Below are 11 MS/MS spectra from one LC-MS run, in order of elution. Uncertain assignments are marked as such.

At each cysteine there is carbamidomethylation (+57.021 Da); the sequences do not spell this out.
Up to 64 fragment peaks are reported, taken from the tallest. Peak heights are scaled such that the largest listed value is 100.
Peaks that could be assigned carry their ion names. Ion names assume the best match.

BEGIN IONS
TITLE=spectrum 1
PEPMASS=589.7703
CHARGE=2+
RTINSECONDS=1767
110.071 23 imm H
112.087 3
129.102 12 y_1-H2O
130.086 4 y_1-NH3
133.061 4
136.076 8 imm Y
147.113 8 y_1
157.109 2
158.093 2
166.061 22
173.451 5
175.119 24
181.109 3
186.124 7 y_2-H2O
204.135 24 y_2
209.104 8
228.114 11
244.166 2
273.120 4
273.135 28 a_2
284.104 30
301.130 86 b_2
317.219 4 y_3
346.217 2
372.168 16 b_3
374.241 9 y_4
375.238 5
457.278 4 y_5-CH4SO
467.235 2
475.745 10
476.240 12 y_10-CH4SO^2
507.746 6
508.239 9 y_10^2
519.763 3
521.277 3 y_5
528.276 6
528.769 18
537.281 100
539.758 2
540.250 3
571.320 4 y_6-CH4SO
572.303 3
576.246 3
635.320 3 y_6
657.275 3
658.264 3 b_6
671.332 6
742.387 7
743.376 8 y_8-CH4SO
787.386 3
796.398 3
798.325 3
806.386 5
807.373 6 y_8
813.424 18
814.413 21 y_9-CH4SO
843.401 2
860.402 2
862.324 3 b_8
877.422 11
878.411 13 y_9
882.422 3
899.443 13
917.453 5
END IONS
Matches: {"YHAGN[+0.9840]NM[+15.9949]GIGK": "likely", "YHAGNNM[+15.9949]GIGK with an M+1 precursor": "unlikely", "YHAGNN[+0.9840]M[+15.9949]GIGK": "unlikely"}
Protein: Large ribosomal subunit protein bL27 (rpmA, Q8REI3)
Protein positions: 54-64
Observed mass: 1177.526 Da

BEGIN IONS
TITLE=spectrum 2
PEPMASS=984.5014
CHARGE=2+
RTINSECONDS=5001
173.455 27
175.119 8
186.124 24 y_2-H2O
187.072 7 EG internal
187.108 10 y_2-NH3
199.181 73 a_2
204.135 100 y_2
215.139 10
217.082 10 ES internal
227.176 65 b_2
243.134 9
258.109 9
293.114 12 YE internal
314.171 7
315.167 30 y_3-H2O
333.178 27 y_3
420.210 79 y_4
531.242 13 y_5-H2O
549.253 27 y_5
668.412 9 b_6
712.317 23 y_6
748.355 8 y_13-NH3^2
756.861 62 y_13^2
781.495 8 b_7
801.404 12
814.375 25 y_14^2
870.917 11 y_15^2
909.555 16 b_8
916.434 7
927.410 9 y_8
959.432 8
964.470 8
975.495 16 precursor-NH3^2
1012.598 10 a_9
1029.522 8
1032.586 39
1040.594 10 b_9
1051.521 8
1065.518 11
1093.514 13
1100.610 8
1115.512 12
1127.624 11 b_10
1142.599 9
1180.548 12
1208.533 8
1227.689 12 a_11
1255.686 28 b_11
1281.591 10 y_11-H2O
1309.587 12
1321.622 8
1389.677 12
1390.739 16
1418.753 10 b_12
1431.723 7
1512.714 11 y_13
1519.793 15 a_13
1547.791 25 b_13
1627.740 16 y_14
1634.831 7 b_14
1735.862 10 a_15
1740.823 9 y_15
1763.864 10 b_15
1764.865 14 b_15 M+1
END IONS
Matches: {"ILLN[+0.9840]GRLQMSQYESEGK with an M+1 precursor": "probable"}
Modified residues: deamidation on N4
Bonds covered: 13 of 16
Protein: Single-stranded DNA-binding protein (ssb, Q8RE26)
Protein positions: 72-88
Observed mass: 1966.988 Da (M+1 peak)

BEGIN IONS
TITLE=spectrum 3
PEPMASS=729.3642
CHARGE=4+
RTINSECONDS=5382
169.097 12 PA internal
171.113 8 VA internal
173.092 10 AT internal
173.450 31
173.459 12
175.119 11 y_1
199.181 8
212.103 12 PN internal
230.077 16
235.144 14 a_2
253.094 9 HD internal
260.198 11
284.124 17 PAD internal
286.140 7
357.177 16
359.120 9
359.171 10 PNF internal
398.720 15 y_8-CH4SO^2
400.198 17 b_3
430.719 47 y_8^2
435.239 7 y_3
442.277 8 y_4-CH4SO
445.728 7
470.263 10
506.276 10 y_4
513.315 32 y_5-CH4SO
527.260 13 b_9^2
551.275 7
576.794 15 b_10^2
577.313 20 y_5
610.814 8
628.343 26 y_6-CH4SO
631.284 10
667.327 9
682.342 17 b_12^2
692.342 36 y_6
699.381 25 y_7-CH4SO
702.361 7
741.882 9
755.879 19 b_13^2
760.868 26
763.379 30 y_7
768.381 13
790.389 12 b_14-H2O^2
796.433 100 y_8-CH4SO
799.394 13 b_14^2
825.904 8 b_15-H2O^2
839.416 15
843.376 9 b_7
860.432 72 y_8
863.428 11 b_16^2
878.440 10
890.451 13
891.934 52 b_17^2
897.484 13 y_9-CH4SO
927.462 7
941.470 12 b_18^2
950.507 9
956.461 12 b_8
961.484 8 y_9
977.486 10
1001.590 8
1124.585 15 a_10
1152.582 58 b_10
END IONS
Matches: {"YVHDN[+0.9840]GRLPVPNFSAGGVATPADAALM[+15.9949]R with an M+1 precursor": "probable"}
Modified residues: deamidation on N5 and oxidation on M27
Bonds covered: 19 of 27
Protein: Pyridoxal 5'-phosphate synthase subunit PdxS (pdxS, Q8RDP7)
Protein positions: 186-213
Observed mass: 2913.428 Da (M+1 peak)

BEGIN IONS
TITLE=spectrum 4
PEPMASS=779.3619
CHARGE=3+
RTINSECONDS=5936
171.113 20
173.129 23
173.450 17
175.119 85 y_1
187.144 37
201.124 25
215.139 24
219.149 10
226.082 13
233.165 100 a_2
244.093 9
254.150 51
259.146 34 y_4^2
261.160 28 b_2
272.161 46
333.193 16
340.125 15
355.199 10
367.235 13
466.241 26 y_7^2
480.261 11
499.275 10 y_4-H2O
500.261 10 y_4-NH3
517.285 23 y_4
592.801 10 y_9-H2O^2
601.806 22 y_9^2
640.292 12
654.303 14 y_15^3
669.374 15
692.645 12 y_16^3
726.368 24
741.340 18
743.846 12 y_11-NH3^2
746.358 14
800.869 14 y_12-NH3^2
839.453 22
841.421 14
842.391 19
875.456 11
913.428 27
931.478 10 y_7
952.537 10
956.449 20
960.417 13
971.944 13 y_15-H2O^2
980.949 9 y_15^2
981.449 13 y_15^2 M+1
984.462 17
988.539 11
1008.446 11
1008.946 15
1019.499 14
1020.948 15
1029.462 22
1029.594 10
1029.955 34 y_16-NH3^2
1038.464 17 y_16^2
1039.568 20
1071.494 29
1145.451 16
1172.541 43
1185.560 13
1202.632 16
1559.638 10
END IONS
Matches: {"LFN[+0.9840]DEVNWDRDWLDEGRR": "likely", "LFNDEVN[+0.9840]WDRDWLDEGRR": "unlikely"}
The doubt is over which residue is modified.
Protein: Metallo-beta-lactamase domain protein (HMPREF0397_1186, D5RDA1)
Protein positions: 180-197
Observed mass: 2335.064 Da

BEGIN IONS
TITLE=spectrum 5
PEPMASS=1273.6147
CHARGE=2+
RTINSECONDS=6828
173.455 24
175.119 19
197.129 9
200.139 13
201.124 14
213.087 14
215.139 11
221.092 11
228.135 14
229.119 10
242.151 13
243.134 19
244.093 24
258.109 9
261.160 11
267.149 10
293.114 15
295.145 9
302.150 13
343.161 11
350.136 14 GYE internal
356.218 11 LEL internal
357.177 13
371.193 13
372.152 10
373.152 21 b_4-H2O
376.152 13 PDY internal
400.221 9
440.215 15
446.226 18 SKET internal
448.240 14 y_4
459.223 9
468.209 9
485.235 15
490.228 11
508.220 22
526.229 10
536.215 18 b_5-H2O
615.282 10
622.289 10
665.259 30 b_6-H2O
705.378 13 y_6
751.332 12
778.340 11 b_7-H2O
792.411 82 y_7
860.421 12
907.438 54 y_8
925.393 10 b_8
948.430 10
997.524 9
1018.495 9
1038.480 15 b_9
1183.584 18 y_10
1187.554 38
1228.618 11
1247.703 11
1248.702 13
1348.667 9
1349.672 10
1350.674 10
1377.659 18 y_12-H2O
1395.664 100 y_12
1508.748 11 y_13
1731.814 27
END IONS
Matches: {"EGFGYELELIPDYLN[+0.9840]SKETAEK": "probable"}
Modified residues: deamidation on N15
Bonds covered: 8 of 21
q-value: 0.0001
Protein: 4-phosphoerythronate dehydrogenase (pdxB, D5RE86)
Protein positions: 23-44
Observed mass: 2545.215 Da

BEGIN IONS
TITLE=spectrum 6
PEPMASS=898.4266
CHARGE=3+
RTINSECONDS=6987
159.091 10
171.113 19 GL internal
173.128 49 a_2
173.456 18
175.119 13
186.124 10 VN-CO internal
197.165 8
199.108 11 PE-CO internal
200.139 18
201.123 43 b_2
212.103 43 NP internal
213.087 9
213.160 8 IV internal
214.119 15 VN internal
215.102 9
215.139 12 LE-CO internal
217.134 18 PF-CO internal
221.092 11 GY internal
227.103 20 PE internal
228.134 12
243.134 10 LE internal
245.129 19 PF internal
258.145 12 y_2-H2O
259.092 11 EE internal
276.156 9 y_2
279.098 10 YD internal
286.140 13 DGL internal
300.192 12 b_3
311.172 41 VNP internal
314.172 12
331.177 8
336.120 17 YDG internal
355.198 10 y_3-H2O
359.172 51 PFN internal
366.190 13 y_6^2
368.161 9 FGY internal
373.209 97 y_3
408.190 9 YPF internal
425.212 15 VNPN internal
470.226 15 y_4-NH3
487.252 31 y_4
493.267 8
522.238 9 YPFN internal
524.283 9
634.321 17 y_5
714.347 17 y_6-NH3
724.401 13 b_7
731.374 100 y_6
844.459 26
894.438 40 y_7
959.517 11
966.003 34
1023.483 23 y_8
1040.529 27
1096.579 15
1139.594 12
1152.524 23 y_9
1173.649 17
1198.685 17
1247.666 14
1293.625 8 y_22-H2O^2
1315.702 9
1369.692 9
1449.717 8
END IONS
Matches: {"SIVNPNVFGYYDGLEEYPFNPEK with an M+2 precursor": "confident"}
Modified residues: none
Bonds covered: 11 of 22
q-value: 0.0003
Protein: ABC transporter, substrate-binding protein, family 5 (HMPREF0397_0075, D5RA40)
Protein positions: 307-329
Observed mass: 2692.258 Da (M+2 peak)

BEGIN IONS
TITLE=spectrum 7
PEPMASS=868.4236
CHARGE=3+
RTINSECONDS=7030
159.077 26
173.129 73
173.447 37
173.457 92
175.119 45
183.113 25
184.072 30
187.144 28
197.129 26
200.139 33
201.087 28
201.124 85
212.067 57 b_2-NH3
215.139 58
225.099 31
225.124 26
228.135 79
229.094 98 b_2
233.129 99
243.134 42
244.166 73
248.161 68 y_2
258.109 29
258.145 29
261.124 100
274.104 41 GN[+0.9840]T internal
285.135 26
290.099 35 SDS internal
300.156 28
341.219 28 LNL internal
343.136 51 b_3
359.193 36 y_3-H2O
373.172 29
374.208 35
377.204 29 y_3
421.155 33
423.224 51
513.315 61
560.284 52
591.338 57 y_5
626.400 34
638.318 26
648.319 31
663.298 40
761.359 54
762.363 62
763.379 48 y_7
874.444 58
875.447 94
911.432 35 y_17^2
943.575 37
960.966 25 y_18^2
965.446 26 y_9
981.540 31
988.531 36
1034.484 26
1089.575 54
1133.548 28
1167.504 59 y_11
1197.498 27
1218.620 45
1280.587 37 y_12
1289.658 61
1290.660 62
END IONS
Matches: {"NNNLNLVGIFSHLSDSDGN[+0.9840]TIETK": "probable"}
Modified residues: deamidation on N19
Bonds covered: 11 of 23
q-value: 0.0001
Protein: Alanine racemase (alr, Q8RGA2)
Protein positions: 144-167
Observed mass: 2602.249 Da

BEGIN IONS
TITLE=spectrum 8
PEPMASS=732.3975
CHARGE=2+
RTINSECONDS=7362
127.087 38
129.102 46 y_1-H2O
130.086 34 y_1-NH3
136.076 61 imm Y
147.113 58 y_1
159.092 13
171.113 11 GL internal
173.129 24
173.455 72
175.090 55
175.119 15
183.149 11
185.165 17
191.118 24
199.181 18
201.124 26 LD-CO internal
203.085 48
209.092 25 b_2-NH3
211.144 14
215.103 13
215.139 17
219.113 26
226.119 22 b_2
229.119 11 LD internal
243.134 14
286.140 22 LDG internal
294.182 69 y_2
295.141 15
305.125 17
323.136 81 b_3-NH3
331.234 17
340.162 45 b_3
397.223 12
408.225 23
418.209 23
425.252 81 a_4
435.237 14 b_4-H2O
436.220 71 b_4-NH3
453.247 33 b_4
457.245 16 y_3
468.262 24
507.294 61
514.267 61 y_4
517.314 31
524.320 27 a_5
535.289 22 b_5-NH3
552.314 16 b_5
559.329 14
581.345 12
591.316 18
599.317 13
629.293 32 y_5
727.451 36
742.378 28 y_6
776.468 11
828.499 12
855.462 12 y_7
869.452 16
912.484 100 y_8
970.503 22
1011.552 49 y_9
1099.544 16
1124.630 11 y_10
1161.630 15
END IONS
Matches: {"KN[-17.0265]NLVGLLDGYFK": "possible", "KNN[-17.0265]LVGLLDGYFK": "unlikely"}
The doubt is over which residue is modified.
Observed mass: 1462.780 Da

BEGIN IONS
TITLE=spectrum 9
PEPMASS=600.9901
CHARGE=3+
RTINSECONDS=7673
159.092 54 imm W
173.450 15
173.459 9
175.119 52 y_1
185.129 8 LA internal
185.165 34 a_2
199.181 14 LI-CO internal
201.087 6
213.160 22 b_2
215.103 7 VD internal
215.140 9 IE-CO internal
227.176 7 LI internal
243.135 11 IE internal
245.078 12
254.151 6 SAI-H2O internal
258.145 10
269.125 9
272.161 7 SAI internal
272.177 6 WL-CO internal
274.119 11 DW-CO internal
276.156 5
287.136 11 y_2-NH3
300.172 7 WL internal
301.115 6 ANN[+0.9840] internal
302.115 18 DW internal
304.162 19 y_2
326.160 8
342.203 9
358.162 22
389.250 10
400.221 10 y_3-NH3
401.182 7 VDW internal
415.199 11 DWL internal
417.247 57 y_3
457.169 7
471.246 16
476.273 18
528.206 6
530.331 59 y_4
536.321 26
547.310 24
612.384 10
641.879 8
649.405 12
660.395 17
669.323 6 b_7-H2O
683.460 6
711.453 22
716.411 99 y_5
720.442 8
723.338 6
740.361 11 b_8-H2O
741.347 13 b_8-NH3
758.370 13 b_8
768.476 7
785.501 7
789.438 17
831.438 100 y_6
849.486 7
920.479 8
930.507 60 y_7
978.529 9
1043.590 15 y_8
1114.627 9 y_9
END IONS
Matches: {"VLANN[+0.9840]SSAIVDWLIER": "possible", "VLAN[+0.9840]NSSAIVDWLIER": "possible"}
The doubt is over which residue is modified.
Protein: Urocanate reductase (HMPREF0397_1462, D5RE27)
Protein positions: 218-233
Observed mass: 1799.948 Da

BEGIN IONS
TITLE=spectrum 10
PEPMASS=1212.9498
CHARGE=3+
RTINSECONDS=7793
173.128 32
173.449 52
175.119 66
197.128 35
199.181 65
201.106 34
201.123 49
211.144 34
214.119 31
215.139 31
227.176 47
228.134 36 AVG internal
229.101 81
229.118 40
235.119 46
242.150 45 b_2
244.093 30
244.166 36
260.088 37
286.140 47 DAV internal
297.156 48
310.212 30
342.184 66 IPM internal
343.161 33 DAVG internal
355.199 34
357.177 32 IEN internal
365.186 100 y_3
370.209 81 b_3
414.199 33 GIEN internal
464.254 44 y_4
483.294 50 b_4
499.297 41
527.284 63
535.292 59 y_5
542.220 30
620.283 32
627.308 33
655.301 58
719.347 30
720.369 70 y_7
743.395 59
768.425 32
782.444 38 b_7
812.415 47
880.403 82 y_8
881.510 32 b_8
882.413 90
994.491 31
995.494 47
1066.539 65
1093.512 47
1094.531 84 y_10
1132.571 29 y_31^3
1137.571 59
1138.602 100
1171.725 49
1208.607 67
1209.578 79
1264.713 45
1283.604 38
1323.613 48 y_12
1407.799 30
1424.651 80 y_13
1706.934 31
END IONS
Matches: {"LQQLIDAVGIENIPMIYTTVTNN[+0.9840]TICGQAVSMK": "likely", "LQQLIDAVGIENIPMIYTTVTN[+0.9840]NTICGQAVSMK": "unlikely"}
The doubt is over which residue is modified.
Protein: Beta-eliminating lyase (tnaA, D5RF17)
Protein positions: 226-258
Observed mass: 3635.828 Da

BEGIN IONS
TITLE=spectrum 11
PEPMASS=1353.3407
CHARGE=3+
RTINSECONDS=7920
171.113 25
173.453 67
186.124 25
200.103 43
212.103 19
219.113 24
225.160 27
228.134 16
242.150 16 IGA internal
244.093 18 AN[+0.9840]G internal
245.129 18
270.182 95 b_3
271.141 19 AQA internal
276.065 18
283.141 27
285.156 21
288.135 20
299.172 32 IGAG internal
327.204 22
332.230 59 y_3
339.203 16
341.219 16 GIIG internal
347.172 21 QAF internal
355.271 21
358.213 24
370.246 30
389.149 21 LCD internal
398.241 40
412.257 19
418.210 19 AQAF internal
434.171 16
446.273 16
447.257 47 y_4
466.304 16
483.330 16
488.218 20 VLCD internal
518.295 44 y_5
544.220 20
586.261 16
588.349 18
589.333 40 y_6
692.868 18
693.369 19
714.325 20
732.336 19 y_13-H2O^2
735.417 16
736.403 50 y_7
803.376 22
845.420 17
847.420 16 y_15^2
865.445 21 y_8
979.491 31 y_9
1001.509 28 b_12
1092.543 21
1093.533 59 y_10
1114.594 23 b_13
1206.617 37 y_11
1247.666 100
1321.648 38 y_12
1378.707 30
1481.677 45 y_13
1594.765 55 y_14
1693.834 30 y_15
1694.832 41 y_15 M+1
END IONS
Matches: {"VGIIGAGTM[+15.9949]GAGIAQAFAQTEGFTVVLCDINNEFAAN[+0.9840]GKK": "unlikely"}
Observed mass: 4057.000 Da

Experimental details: The biological source of the sample is Fusobacterium nucleatum subsp. nucleatum ATCC 23726. Experimental condition: strain: ATCC 23726; material: cells; genome: NZ_CP028109.1. enzyme=trypsin. Precursors were fragmented using HCD; instrument: Orbitrap Fusion.